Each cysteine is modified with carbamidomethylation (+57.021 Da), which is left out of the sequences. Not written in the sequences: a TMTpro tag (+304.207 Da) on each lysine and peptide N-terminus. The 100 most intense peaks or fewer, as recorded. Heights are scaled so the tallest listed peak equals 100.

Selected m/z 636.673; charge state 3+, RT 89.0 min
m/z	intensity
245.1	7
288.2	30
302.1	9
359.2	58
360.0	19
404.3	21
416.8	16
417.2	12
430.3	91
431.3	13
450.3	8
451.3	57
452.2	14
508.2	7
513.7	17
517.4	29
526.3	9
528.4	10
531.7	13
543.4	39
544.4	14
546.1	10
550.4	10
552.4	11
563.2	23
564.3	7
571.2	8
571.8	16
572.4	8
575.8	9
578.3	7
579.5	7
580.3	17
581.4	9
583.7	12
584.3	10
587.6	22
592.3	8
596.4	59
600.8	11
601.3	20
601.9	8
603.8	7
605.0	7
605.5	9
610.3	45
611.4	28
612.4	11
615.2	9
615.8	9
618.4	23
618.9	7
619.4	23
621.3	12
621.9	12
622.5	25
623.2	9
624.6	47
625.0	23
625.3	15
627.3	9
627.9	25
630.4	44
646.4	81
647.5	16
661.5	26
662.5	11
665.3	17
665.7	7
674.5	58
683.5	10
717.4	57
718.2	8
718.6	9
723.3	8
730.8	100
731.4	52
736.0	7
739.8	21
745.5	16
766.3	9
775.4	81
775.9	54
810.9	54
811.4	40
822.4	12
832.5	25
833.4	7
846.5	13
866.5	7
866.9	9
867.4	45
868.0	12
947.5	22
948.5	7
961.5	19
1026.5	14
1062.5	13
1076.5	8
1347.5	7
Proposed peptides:
  VLEWDDESSLAALR	99%
Modifications: only the fixed ones | Formula: C78[13C]7H135N19[15N]2O28 | Calculated mass: 1906.9961 Da | Share of listed intensity explained: 49% | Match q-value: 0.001 | Protein's organism: Streptomyces formicae | Peptide ends: one end was not made by the enzyme | Stretches of unproven order: none
Annotated peaks: 288.2: y2 | 359.2: y3 or y7²⁺ | 404.3: b1 | 430.3: y4 | 431.3: y4+i | 517.4: b2 | 543.4: y5 | 544.4: y5+i | 596.4: b7²⁺ | 618.4: a3 | 630.4: y6 | 646.4: b3 | 647.5: b3+i | 674.5: b9-H2O²⁺ | 683.5: b9²⁺ | 717.4: y7 | 730.8: b10-H2O²⁺ | 739.8: b10²⁺ | 775.4: b11²⁺ | 810.9: b12²⁺ | 832.5: b4 | 833.4: b4+i | 846.5: y8 | 867.4: b13²⁺ | 947.5: b5 | 948.5: b5+i | 961.5: y9 | 1062.5: b6 | 1076.5: y10

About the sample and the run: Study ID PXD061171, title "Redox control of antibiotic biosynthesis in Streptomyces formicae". The sample was prepared from Streptomyces formicae. Sample details: material: whole-cell biomass; medium: SFM agar; time: 5 days growth. The peptides result from digestion with trypsin. Spectra from Orbitrap Eclipse, fragmentation method CID. The fragment scans are low resolution (about ±0.5 m/z).